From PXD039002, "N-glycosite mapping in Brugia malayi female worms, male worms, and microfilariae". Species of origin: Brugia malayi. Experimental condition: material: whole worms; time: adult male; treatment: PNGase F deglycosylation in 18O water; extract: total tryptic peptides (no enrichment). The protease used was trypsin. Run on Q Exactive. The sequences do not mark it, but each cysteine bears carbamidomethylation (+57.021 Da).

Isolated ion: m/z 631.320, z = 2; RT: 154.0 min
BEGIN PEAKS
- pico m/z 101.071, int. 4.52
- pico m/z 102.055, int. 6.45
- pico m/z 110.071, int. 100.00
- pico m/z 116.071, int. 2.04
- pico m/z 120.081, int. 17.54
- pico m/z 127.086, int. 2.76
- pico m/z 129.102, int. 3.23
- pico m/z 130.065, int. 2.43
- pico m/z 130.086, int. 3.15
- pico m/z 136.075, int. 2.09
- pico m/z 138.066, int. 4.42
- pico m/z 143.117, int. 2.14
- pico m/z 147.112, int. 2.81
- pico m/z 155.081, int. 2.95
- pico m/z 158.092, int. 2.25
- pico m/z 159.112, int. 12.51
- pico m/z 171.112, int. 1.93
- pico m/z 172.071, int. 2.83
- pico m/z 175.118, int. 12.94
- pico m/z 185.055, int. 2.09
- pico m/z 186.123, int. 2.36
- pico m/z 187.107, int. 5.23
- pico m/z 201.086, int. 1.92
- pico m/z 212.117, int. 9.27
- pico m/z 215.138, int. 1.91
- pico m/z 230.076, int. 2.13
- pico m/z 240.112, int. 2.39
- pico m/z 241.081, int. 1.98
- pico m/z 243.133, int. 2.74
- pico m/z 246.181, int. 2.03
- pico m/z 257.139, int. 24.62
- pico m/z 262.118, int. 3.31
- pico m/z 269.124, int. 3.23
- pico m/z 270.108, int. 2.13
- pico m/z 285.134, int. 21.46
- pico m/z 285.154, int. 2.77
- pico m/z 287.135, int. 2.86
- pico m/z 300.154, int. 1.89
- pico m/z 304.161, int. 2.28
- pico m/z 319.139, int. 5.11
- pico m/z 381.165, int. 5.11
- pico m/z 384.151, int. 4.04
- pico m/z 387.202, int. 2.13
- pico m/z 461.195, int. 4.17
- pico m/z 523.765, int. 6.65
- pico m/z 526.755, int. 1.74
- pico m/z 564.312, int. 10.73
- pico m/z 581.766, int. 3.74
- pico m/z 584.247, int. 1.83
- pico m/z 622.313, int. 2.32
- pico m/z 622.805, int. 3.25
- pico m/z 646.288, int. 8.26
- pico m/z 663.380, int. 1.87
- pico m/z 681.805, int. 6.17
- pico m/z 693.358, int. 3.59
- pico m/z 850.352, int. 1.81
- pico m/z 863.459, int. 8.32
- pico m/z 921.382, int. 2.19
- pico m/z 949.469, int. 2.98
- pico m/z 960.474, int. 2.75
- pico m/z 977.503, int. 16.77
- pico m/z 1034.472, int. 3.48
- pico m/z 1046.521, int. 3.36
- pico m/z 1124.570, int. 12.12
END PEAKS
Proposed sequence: HFNGIEFIER 99%
Molecular formula: C58H84N16O16; Calculated mass: 1260.6251 Da; Matched intensity: 68%; Bonds covered: 7 of 9; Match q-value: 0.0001; Residues whose order the peaks leave open: G4-I5, F7-I8
Ion assignments: 175.118 [y1 +R], 304.161 [y2 +E], 564.312 [y4 +FI], 693.358 [y5 +E], 863.459 [y7 +GI], 977.503 [y8 +N], 1124.570 [y9 +F], 285.134 [b2 +HF], 158.092 [y1-17], 287.135 [y2-17], 960.474 [y8-17], 381.165 [b3-18], 257.139 [a2], 622.313 [parent-18^2], 622.805 [parent-17^2], 143.117 [internal-GI-28], 171.112 [internal-GI], 172.071 [internal-NG], 215.138 [internal-IE-28], 243.133 [internal-IE], 262.118 [internal-FN], 285.154 [internal-NGI], 300.154 [internal-GIE], 319.139 [internal-FNG], 102.055 [imm E], 110.071 [imm H], 120.081 [imm F]